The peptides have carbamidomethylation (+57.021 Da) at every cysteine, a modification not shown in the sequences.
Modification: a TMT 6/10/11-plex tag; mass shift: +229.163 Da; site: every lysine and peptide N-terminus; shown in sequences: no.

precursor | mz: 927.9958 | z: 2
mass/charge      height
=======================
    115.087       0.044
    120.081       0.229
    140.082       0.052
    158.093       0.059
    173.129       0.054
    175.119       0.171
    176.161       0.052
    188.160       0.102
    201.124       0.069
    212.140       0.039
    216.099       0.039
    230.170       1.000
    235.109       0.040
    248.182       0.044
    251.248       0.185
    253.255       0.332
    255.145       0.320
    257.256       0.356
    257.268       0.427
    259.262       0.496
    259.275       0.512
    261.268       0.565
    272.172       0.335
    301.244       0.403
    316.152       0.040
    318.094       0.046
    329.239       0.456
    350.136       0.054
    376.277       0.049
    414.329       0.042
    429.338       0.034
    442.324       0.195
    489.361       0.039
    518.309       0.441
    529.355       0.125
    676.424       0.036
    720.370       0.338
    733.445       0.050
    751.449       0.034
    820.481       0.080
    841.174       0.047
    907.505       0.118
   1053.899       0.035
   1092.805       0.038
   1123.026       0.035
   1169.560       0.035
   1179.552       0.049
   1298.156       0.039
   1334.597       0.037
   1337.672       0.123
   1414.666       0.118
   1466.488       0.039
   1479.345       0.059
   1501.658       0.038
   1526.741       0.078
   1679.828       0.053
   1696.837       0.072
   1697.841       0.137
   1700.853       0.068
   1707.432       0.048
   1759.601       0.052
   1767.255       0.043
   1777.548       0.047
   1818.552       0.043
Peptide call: VISFGSSLDSDFVPR
Probability: 99%
Competing matches: none close
PTMs: only the fixed ones; Molecular formula: C81[13C]4H132N19[15N]O26; Calculated mass: 1853.9726 Da; Error: +2.4 ppm; Cleavages seen: 11 of 14; Observed mass: 1853.977 Da; Residues whose order the peaks leave open: L8-D9, S10-D11, F12-V13
Ion assignments:
ion	m/z
y1 +R	175.119
y2 +P	272.172
y4 +FV	518.309
y6 +SD	720.370
y14	1526.741
b1 +V	329.239
b2 +I	442.324
b3 +S	529.355
b4 +F	676.424
b5 +G	733.445
b6 +S	820.481
b7 +S	907.505
b11	1337.672
y1-17	158.093
y2-17	255.145
a1	301.244
a2	414.329
internal SLD	316.152
internal DSD	318.094
internal SDF	350.136
immonium F	120.081
tag ion	230.170

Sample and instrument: The specimen is from Mytilus galloprovincialis. Experimental condition: material: oocytes; multiplexed conditions: seawater control, DMSO 1.5 M, ethylene glycol 1.5 M, each cryoprotectant with flash freezing or monitored slow freezing; fraction: 6. Digest: trypsin. Tandem mass spectra were obtained on LTQ Orbitrap Elite.